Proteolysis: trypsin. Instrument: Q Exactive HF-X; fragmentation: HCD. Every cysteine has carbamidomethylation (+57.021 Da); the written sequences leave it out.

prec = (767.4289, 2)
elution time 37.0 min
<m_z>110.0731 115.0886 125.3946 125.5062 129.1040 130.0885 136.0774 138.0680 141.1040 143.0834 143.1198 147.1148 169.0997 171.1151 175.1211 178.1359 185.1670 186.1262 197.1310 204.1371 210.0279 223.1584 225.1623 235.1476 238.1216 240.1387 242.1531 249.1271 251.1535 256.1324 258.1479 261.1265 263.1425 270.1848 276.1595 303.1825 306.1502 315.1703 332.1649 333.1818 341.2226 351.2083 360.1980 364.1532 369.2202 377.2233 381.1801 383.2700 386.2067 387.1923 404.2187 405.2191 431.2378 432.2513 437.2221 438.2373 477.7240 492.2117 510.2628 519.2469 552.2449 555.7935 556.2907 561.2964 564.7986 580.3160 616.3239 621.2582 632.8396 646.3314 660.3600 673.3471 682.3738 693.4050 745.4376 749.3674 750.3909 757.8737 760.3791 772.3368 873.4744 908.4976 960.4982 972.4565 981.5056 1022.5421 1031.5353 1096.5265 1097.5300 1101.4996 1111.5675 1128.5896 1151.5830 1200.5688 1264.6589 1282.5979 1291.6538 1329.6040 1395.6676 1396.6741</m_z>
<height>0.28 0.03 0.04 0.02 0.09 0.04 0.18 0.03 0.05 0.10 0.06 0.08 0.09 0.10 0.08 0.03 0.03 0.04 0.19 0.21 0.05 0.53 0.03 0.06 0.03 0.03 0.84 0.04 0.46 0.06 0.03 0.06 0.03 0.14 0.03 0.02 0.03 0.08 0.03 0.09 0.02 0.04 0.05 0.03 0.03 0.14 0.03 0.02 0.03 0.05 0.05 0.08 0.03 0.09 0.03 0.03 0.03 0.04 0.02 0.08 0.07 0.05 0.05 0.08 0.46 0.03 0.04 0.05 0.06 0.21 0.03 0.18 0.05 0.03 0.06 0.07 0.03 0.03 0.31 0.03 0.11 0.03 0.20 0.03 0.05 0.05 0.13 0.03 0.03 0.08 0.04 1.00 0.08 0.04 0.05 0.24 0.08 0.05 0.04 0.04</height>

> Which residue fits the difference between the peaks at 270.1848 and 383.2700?
The residue mass of leucine or isoleucine (L/I) is 113.0841, which matches the gap of 113.0852.

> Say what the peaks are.
129.1040	y1-H2O
130.0885	y1-NH3
136.0774	immonium Y
143.1198	a2
147.1148	y1
171.1151	b2
270.1848	b3
383.2700	b4
564.7986	b11-H2O^2
632.8396	y11^2
682.3738	y12^2
745.4376	y7
908.4976	y8
1022.5421	y9
1128.5896	b11-H2O
1151.5830	y10
1264.6589	y11

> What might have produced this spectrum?
AVVIENYGGKDQLK
Assignment confidence: almost certain, 99%
Probably mixed in: HIGEDGYTVEVEGK (2+, m/z 766.87): y2 204.1371, b2 251.1535, y3 333.1818, y4 432.2513, b4 437.2221, b5 552.2449, y5 561.2964, b7 772.3368, b9 972.4565, y9 981.5056, y10 1096.5265, b10 1101.4996, b11 1200.5688, y12 1282.5979